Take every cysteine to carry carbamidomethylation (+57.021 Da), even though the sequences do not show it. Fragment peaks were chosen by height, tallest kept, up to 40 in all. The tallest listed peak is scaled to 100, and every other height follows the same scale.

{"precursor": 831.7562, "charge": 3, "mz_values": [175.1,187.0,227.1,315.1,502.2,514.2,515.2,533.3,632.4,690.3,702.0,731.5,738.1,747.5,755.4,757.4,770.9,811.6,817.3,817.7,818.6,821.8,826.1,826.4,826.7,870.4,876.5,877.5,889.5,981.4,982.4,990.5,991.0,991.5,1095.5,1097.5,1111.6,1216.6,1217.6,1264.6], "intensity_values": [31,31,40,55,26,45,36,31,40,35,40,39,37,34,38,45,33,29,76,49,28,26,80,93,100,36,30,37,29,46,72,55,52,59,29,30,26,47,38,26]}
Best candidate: DAQVTYDKIENPETSAVVCILK
Reliability: 90%
Could also be: none close
PTMs: only the fixed ones | Matched intensity: 28% | Bonds covered: 8 of 21 | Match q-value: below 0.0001 | Protein match: Dynamin N-terminal domain-containing protein (Tery_4018, Q10XI8) | Location: 240-261 | Neutral mass: 2492.247 Da | Stretches of unproven order: D1-A2, V4-N11, P12-E13, S15-A16, C19-K22
What each peak is: {"187.0": "b2", "315.1": "b3", "533.3": "y4", "632.4": "y5", "731.5": "y6", "826.1": "precursor-H2O+++", "889.5": "y8", "981.4": "b18++", "990.5": "y9", "1216.6": "y11", "1217.6": "y11 M+1"}

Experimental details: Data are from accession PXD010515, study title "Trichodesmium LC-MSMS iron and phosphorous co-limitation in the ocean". organism=Trichodesmium erythraeum IMS101. Recorded for this sample: strain: IMS101. Digested with trypsin. Acquired on Orbitrap Fusion. Fragment m/z values are accurate only to about 0.5.